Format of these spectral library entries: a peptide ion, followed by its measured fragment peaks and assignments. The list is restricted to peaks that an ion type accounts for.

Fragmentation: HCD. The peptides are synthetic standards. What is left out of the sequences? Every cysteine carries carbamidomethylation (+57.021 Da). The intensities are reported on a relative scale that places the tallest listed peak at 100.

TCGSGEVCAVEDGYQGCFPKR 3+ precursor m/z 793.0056
133.043   32 = Imm-C(cam), 136.076   37 = Imm-Y, 175.119   47 = y1, 187.072   21 = internal GE, 204.080   15 = internal CA-28
218.060   16 = internal CG, 226.155   12 = internal PK, 232.075   27 = internal CA, 234.091   30 = a2, 260.107   13 = internal VC
262.086   64 = b2, 274.104   12 = internal SGE, 305.091   14 = internal CGS, 400.266   67 = y3, 438.216   13 = y7-17^2+
547.337   25 = y4, 592.203   14 = b6, 707.370   16 = y5, 764.387   100 = y6, 843.868   15 = y14^2+
875.424   17 = y7-17, 892.446   62 = y7, 1055.510   18 = y8, 1058.474   14 = y19^2+, 1112.530   89 = y9
1227.556   59 = y10, 1339.582   19 = y11-17, 1356.603   97 = y11, 1455.667   38 = y12, 1526.708   31 = y13
1686.724   16 = y14
Est. probability: 0.99

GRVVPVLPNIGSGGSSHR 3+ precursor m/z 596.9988
110.071   5 = Imm-H, 175.119   13 = y1, 183.149   12 = internal LP-28, 184.108   5 = internal PN-28, 197.128   4 = internal VP
211.144   5 = internal LP, 212.103   46 = internal PN, 255.163   10 = b5^2+, 325.187   8 = internal LPN, 361.239   5 = b7^2+
412.266   9 = b4, 486.241   4 = y4, 526.250   9 = y11-17^2+, 534.762   22 = y11^2+, 543.259   7 = y5
580.393   14 = a6, 600.283   21 = y6, 608.388   47 = b6, 687.312   25 = y7, 693.477   39 = a7
721.471   100 = b7, 727.315   5 = y8-17, 744.337   93 = y8, 857.422   21 = y9, 932.566   28 = b9
971.463   12 = y10, 1051.492   5 = y11-17, 1068.516   19 = y11
Est. probability: 0.99

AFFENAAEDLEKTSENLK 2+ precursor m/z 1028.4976
120.081   100 = Imm-F, 129.102   26 = y1-18, 147.113   21 = y1, 186.086   10 = internal NA, 191.118   61 = a2
219.112   76 = b2, 244.092   11 = internal EN, 249.124   14 = internal FE-28, 260.196   16 = y2, 277.118   42 = internal FE
297.120   11 = internal ENA-18, 315.127   13 = internal ENA, 366.181   30 = b3, 374.239   23 = y3, 391.161   28 = internal FEN
424.186   10 = internal FFE, 462.197   17 = internal FENA, 590.315   26 = y5, 592.238   17 = b5-17, 609.265   12 = b5
663.282   14 = b6-17, 673.354   16 = y6-18, 680.304   22 = b6, 691.362   44 = y6, 781.387   11 = y14^2+
819.457   39 = y7, 948.501   23 = y8, 1061.589   31 = y9, 1176.610   36 = y10, 1305.651   36 = y11
1376.687   50 = y12, 1561.766   18 = y14
Est. probability: 0.99

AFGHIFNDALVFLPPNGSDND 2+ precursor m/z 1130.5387
413.194   1 = b4, 526.277   2 = b5, 568.237   2 = internal PPNGSD, 673.344   2 = b6, 718.264   5 = y7
797.306   2 = y8-18, 798.291   6 = y8-17, 815.316   100 = y8, 902.413   2 = b8, 928.401   8 = y9
973.453   4 = b9, 1058.549   1 = a10, 1075.468   3 = y10, 1086.537   8 = b10, 1185.605   13 = b11
1332.674   14 = b12, 1417.760   2 = a13, 1428.734   1 = b13-17, 1445.758   35 = b13
Est. probability: 0.99